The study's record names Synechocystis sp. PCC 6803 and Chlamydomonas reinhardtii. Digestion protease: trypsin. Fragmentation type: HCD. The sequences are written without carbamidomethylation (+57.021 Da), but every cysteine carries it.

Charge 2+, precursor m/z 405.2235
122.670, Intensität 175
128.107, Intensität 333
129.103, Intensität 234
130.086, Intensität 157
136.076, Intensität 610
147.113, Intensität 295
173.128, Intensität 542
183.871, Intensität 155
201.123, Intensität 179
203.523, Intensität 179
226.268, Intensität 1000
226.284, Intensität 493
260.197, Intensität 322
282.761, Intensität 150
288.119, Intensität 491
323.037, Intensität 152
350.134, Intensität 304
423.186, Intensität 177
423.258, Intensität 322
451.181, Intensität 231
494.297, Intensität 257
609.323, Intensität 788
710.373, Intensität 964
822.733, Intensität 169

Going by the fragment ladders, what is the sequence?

The uncharged mass of the precursor at m/z 405.2235 (2+) is 808.432 Da.

y series, C-terminal end first, starting from the mass of water plus a proton (19.018):
y1 147.113: +128.095 = K
y2 260.197: +113.084 = L/I
y3 423.258: +163.061 = Y
y4 494.297: +71.039 = A
y5 609.323: +115.026 = D
y6 710.373: +101.050 = T
From the final y ion to the full peptide (MH+): 99.07 = V

The peptide in the match is VTDAYLK, at 808.433 Da by calculation. The ladders do not distinguish L from I.

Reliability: almost certain, 99%
Fragment annotation:
y1+ 147.113
y2+ 260.197
y3+ 423.258
y4+ 494.297
y5+ 609.323
y6+ 710.373
b2+ 201.123
y1-H2O+ 129.103
y1-NH3+ 130.086
a2+ 173.128
int. TDA 288.119
int. DAY 350.134
int. TDAY 451.181
imm(Y) 136.076